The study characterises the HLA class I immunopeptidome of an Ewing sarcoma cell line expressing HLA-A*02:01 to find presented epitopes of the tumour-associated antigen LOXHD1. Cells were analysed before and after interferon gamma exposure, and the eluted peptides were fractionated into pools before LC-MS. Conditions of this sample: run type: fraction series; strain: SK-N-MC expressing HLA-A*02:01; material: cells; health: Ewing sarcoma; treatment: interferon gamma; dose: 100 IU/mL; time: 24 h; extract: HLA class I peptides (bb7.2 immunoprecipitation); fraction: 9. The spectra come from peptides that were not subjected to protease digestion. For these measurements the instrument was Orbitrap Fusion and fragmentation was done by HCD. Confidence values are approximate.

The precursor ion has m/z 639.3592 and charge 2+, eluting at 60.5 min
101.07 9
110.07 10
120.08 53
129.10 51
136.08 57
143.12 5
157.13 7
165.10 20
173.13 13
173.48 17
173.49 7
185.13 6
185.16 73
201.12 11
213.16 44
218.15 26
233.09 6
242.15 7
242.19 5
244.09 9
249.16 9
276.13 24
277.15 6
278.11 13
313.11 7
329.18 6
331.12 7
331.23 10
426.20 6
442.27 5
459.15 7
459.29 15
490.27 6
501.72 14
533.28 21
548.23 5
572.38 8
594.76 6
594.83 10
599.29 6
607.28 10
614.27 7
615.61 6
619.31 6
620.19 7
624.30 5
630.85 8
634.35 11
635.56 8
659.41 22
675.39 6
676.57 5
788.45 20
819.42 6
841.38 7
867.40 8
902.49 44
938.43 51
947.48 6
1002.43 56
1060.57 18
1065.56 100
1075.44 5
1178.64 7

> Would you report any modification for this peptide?
None.

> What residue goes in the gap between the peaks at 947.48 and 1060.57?
The match is leucine or isoleucine (L/I): gap 113.09, residue mass 113.08.

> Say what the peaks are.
{"101.07": "imm. Q", "136.08": "imm. Y", "185.16": "a2", "201.12": "y2-NH3", "213.16": "b2", "218.15": "y2", "242.15": "int. LQ", "242.19": "int. LK", "244.09": "int. NE", "249.16": "int. LY-CO", "277.15": "int. LY", "278.11": "int. YN", "313.11": "int. NES-H2O", "329.18": "int. SLQ", "331.12": "int. NES", "331.23": "y3", "442.27": "y4-NH3", "459.29": "y4", "490.27": "b4", "533.28": "y9^2", "572.38": "y5", "594.83": "b10^2", "619.31": "b5", "630.85": "precursor-NH3^2", "659.41": "y6", "788.45": "y7", "819.42": "b7", "902.49": "y8", "947.48": "b8", "1060.57": "b9", "1065.56": "y9", "1178.64": "y10"}

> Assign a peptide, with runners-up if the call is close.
{"VLYNESLQLKA": "99%"}

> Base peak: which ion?
m/z 1065.56 is due to y9, that is, the last 9 residues (YNESLQLKA), charge 1+.

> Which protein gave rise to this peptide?
E3 ubiquitin-protein ligase BRE1A (RNF20, Q5VTR2), residues 390 to 400.

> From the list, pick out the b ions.
b2, b4, b5, b7, b8, b9 and b10.

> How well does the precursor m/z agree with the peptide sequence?
The error is +0.9 ppm relative to the theoretical m/z of 639.3586.